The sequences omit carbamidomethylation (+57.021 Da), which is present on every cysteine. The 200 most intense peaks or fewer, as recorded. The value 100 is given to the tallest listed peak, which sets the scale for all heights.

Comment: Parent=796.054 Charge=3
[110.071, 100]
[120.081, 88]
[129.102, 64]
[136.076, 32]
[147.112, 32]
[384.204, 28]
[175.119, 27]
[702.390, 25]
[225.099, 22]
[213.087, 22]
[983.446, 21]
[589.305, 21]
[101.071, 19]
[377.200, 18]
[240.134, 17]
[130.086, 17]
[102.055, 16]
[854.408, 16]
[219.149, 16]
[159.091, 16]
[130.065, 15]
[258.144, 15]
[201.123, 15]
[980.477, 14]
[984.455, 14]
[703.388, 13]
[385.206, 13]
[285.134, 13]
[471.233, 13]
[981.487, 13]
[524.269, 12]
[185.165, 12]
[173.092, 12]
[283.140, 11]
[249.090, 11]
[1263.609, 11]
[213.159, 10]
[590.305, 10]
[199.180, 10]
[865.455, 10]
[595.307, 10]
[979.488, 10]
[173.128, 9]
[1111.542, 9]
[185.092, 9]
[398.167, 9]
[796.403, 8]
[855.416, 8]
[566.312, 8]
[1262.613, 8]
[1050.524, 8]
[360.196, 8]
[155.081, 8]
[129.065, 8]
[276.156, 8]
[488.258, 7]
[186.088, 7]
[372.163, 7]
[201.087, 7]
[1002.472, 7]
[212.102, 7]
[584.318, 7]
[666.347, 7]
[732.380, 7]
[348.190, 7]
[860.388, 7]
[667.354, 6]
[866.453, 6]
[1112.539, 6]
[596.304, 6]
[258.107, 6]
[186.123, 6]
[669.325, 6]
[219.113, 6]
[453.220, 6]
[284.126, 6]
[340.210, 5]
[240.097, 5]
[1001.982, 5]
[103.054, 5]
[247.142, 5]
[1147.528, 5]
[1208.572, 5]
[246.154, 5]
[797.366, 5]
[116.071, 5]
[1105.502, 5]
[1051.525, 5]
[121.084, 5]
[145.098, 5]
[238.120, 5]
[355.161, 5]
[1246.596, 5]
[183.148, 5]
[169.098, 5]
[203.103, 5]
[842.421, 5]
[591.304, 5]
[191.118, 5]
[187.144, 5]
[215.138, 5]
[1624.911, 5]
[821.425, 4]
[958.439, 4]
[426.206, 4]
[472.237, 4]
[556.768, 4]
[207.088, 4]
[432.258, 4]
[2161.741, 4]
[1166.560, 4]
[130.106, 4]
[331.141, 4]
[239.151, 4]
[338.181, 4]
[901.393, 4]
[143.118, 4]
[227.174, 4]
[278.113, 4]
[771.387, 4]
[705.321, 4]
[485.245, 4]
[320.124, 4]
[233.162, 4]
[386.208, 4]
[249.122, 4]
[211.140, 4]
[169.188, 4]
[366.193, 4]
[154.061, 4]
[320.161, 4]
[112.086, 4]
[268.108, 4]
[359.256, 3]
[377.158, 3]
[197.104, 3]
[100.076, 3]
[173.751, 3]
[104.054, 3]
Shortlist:
  VFHSLFATEDQKEGMAAFTEK: confident, 99%
Chemical formula: C107H160N26O34S | Protein match: Enoyl-CoA hydratase/isomerase family protein (L490_4440, A0ABR4RLN0) | Measured neutral mass: 2385.140 Da
Peaks accounted for: 110.07 (immonium H) | 120.08 (immonium F) | 129.10 (y1-H2O) | 147.11 (y1) | 384.20 (b3) | 983.45 (y9) | 101.07 (immonium Q) | 377.20 (y3) | 130.09 (y1-NH3) | 102.06 (immonium E) | 854.41 (y8) | 219.15 (a2) | 130.07 (y2-NH3++) | 258.14 (y2-H2O) | 984.46 (y9 iso1) | 385.21 (b3 iso1) | 471.23 (b4) | 524.27 (y4) | 595.31 (y5) | 1111.54 (y10) | 855.42 (y8 iso1) | 566.31 (b5-H2O) | 276.16 (y2) | 372.16 (internal FHS) | 584.32 (b5) | 666.35 (y6) | 348.19 (internal SLF) | 1112.54 (y10 iso1) | 453.22 (b4-H2O) | 1001.98 (y18++) | 247.14 (b2) | 1147.53 (b10) | 121.08 (immonium F iso1) | 958.44 (y17++) | 472.24 (b4 iso1) | 130.11 (y1-H2O iso1) | 331.14 (internal GMAA) | 338.18 (internal HSL) | 386.21 (b3 iso2) | 366.19 (b6++) | 320.16 (internal FAT) | 104.05 (immonium M)

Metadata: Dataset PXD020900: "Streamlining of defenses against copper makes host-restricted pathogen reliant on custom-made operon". organism=Bordetella bronchiseptica. The sample: material: cells; medium: Stainer-Scholte medium. Proteins were cut into peptides with trypsin. Recorded on Q Exactive.